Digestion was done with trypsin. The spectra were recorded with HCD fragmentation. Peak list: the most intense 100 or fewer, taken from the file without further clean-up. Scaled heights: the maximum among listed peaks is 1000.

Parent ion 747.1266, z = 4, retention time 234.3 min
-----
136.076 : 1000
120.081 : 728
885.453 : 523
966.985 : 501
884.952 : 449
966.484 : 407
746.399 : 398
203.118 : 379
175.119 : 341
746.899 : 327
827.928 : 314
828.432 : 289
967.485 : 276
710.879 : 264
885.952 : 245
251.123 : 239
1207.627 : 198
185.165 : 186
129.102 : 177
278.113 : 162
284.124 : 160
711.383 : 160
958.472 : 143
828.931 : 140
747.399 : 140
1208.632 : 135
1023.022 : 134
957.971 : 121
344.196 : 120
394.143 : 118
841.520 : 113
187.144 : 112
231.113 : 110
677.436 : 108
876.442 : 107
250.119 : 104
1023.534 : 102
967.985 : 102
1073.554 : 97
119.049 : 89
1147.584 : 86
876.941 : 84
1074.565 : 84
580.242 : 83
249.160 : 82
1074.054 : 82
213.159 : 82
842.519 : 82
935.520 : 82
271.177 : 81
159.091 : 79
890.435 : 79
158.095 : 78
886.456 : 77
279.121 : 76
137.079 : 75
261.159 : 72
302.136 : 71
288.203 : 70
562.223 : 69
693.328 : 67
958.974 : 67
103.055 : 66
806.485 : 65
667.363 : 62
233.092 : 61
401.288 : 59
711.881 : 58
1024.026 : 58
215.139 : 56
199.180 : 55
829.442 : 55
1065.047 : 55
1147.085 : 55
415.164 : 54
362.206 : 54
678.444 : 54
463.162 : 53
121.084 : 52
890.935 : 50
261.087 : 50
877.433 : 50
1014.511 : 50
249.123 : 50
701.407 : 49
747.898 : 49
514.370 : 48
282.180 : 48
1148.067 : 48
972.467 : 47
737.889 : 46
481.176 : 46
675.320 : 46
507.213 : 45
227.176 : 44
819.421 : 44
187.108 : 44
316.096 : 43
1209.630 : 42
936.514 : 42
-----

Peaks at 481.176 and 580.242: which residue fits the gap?
Subtraction gives 99.066, which matches the residue mass of valine (V) (99.068).

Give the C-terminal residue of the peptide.
Arginine, symbol R.

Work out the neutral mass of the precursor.
2984.477 Da, i.e. (m/z − 1.00728) × 4.

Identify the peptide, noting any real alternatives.
  FMDSVIFTLYNYASNQREEYLLLR	almost certain, 99%

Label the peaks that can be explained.
- imm. F, 120.081
- imm. F iso1, 121.084
- imm. Y, 136.076
- imm. Y iso1, 137.079
- y1-NH3, 158.095
- y1, 175.119
- int. VI-CO, 185.165
- int. SV, 187.108
- int. TL-CO, 187.144
- int. LL-CO, 199.180
- int. VI, 213.159
- int. TL, 215.139
- int. LL, 227.176
- int. FT-H2O, 231.113
- int. FT, 249.123
- int. YN-CO, 250.119
- a2, 251.123
- int. IF, 261.159
- y2-NH3, 271.177
- int. YN, 278.113
- b2, 279.121
- int. DSV-H2O, 284.124
- y2, 288.203
- int. DSV, 302.136
- int. IFT-H2O, 344.196
- int. IFT, 362.206
- b3, 394.143
- y3, 401.288
- b4-H2O, 463.162
- b4, 481.176
- y4, 514.370
- b5, 580.242
- y10 2+, 667.363
- b6-H2O, 675.320
- y5, 677.436
- y5 iso1, 678.444
- b6, 693.328
- y11 2+, 710.879
- y11 2+ iso1, 711.383
- y11 2+ iso2, 711.881
- y12-NH3 2+, 737.889
- y6, 806.485
- y13-NH3 2+, 819.421
- y13 2+, 827.928
- y13 2+ iso1, 828.432
- y13 2+ iso2, 828.931
- y14-NH3 2+, 876.442
- y14-NH3 2+ iso1, 876.941
- y14 2+, 884.952
- y14 2+ iso1, 885.453
- y14 2+ iso2, 885.952
- y14 2+ iso3, 886.456
- y7, 935.520
- y15-NH3 2+, 957.971
- y15-NH3 2+ iso1, 958.472
- y15-NH3 2+ iso2, 958.974
- y15 2+, 966.484
- y15 2+ iso1, 966.985
- y15 2+ iso2, 967.485
- y15 2+ iso3, 967.985
- y16-NH3 2+, 1014.511
- y16 2+, 1023.022
- y17-NH3 2+, 1065.047
- y17 2+, 1073.554
- y17 2+ iso1, 1074.054
- y17 2+ iso2, 1074.565
- y18 2+, 1147.085
- y18 2+ iso1, 1147.584

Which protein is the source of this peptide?
Ras GTPase-activating-like protein IQGAP1 (IQGAP1, P46940), residues 1001 to 1024.